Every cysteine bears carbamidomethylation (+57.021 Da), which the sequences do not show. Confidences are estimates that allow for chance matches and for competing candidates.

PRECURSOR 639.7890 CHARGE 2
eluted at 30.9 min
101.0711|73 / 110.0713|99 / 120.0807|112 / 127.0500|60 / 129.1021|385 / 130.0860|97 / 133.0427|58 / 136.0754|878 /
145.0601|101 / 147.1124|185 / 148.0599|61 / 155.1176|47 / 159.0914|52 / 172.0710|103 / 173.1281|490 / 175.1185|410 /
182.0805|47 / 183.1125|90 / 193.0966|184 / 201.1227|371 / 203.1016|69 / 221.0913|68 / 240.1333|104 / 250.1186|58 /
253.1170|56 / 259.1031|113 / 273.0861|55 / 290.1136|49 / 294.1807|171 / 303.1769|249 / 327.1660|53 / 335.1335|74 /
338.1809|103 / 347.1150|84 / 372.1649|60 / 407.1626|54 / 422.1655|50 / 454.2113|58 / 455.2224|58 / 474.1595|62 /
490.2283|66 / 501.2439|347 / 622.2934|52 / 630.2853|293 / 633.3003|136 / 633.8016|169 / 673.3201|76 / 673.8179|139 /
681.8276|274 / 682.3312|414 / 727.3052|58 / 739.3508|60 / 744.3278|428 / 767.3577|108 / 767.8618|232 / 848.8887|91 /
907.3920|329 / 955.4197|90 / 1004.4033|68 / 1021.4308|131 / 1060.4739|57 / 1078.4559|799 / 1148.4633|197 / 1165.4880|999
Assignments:
175.1185: y1
338.1809: y2
501.2439: y3
630.2853: y4
744.3278: y5
907.3920: y6
1021.4308: y7
1078.4559: y8
1165.4880: y9
201.1227: b2
727.3052: y5-17
1004.4033: y7-17
1148.4633: y9-17
183.1125: b2-18
240.1333: b3-18
173.1281: a2
127.0500: internal SG-18
145.0601: internal SG
172.0710: internal GN
259.1031: internal SGN
335.1335: internal GNY
422.1655: internal SGNY
136.0754: Y immonium
Match: ISGNYNEYYR [99%]
Modified residues: none
Theoretical neutral mass: 1277.5677 Da
Precursor error: -3.3 ppm
Share of listed intensity explained: 59%
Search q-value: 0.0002
Source protein: 26S proteasome non-ATPase regulatory subunit 13 (LOC116293555, A0A6P8HMC1)

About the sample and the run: The sample is from Actinia fragacea. The peptides come from proteins digested with trypsin. Instrument of acquisition: Q Exactive HF.